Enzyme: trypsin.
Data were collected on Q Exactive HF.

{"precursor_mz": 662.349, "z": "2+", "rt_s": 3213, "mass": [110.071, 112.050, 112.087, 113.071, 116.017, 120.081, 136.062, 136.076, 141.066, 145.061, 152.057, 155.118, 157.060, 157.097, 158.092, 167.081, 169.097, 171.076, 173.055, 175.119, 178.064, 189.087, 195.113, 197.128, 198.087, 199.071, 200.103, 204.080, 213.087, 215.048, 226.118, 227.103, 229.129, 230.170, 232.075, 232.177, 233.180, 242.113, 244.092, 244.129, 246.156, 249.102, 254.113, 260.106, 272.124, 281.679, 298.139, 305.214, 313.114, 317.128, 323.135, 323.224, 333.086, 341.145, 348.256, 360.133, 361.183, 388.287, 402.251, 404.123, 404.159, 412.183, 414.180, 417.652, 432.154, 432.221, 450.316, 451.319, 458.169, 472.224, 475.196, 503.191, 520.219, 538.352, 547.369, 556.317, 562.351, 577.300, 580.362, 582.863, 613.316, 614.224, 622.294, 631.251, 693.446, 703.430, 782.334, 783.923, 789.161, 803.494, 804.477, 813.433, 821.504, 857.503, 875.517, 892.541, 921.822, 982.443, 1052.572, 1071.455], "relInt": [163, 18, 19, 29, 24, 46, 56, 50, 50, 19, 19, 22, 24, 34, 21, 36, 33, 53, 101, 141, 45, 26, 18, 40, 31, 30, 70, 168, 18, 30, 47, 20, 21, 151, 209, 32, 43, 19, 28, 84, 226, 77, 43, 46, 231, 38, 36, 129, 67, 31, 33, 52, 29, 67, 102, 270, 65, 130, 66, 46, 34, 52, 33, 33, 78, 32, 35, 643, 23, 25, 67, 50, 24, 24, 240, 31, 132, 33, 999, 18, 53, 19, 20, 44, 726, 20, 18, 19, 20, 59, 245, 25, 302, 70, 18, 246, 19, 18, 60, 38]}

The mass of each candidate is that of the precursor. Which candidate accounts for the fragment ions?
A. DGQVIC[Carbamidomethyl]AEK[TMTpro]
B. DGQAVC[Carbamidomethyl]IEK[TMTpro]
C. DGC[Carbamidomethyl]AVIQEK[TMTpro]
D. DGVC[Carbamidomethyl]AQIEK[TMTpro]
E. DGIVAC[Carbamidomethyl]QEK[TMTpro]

Candidate D. The number of matched b and y ions is 3 for A, 5 for B, 7 for C, 11 for D and 3 for E.

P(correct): 99%
Peak identities:
451.319,y1
580.362,y2
693.446,y3
821.504,y4
892.541,y5
1052.572,y6
173.055,b2
272.124,b3
432.154,b4
503.191,b5
631.251,b6
562.351,y2-H2O
803.494,y4-H2O
804.477,y4-NH3
402.251,y4-H2O++
875.517,y5-NH3
254.113,b3-H2O
614.224,b6-NH3
145.061,a2
244.129,a3
404.159,a4
475.196,a5
157.097,internal GV
200.103,internal AQ
204.080,internal C[Carbamidomethyl]A-CO
232.075,internal C[Carbamidomethyl]A
260.106,internal VC[Carbamidomethyl]
317.128,internal GVC[Carbamidomethyl]
360.133,internal C[Carbamidomethyl]AQ
305.214,whole tag